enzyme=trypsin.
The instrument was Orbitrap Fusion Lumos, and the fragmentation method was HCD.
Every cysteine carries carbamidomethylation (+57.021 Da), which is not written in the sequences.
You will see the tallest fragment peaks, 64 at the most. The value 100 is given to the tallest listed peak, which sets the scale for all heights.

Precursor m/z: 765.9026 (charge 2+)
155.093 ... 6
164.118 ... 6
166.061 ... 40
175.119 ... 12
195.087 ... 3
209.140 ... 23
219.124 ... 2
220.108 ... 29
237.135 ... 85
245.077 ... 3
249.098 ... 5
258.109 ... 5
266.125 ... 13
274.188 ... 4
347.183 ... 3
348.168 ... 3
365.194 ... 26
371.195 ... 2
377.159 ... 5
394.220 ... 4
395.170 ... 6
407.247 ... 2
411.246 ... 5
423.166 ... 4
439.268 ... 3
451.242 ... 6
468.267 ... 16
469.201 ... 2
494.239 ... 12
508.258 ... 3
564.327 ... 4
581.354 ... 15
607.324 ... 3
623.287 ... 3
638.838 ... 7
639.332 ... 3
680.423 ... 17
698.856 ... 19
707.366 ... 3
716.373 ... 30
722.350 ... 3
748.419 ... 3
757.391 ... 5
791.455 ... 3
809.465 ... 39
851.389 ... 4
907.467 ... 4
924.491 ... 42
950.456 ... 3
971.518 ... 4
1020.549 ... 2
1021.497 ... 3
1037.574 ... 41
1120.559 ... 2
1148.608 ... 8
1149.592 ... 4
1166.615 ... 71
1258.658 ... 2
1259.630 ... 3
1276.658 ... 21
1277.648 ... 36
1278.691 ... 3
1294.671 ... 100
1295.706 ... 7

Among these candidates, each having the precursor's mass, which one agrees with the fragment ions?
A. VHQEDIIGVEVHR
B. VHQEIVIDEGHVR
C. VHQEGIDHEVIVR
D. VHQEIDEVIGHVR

Chosen: D (VHQEIDEVIGHVR). Matched ions (b and y): 12 for A, 14 for B, 9 for C and 20 for D.

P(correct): 0.99
Fragment ions: {"y1 +R": 175.119, "y2 +V": 274.188, "y3 +H": 411.246, "y4 +G": 468.267, "y5 +I": 581.354, "y6 +V": 680.423, "y7 +E": 809.465, "y8 +D": 924.491, "y9 +I": 1037.574, "y10 +E": 1166.615, "y11 +Q": 1294.671, "y12^2 +H": 716.373, "b2 +VH": 237.135, "b3 +Q": 365.194, "b4 +E": 494.239, "b5 +I": 607.324, "b6 +D": 722.350, "b7 +E": 851.389, "b8 +V": 950.456, "b10 +IG": 1120.559, "y3-NH3": 394.220, "y4-NH3": 451.242, "y5-NH3": 564.327, "y7-H2O": 791.455, "y8-NH3": 907.467, "y9-NH3": 1020.549, "y10-H2O": 1148.608, "y10-NH3": 1149.592, "y11-H2O": 1276.658, "y11-NH3": 1277.648, "y11-H2O^2": 638.838, "y11-NH3^2": 639.332, "y12-H2O^2": 707.366, "b2-H2O": 219.124, "b3-H2O": 347.183, "b3-NH3": 348.168, "a2": 209.140, "precursor-NH3^2": 757.391, "GH internal": 195.087, "DE internal": 245.077, "QE internal": 258.109, "HQ internal": 266.125, "QEI internal": 371.195, "HQE-H2O internal": 377.159, "HQE internal": 395.170}